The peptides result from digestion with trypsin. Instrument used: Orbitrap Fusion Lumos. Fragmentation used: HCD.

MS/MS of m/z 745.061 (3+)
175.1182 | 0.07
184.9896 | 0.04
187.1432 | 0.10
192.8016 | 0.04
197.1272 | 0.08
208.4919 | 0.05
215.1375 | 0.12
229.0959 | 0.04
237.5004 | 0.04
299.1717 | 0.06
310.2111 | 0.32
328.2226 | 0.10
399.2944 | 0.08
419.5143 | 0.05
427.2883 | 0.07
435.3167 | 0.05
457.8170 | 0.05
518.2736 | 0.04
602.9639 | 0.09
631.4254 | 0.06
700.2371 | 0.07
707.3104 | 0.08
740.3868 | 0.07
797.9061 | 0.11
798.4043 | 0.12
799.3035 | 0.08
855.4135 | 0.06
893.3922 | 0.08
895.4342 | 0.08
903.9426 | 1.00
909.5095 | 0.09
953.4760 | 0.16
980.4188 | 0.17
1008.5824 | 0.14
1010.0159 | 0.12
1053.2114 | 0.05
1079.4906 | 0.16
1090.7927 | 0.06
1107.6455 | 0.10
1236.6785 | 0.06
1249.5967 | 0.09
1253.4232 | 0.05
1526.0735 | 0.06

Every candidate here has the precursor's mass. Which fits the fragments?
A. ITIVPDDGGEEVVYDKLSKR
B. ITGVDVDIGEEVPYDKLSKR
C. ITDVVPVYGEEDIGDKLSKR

A, namely ITIVPDDGGEEVVYDKLSKR.

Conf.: 0.99
Peaks accounted for:
- y1, 175.12
- a2, 187.14
- b2-H2O, 197.13
- b2, 215.14
- b3-H2O, 310.21
- b3, 328.22
- a4, 399.29
- b4, 427.29
- y5, 631.43
- y13++, 740.39
- y14++, 797.91
- y14++ 13C, 798.40
- y15++, 855.41
- y16-NH3++, 895.43
- y16++, 903.94
- y7, 909.51
- y17++, 953.48
- y8, 1008.58
- y18++, 1010.02
- y9, 1107.65
- y10, 1236.68
Likely co-fragmented peptide: LQGIVSWGSGC[+57.0215]AQK, 2+, precursor 745.88. Ions: b3 299.17, y7 707.31, y8 893.39, y9 980.42, y10 1079.49, y12 1249.60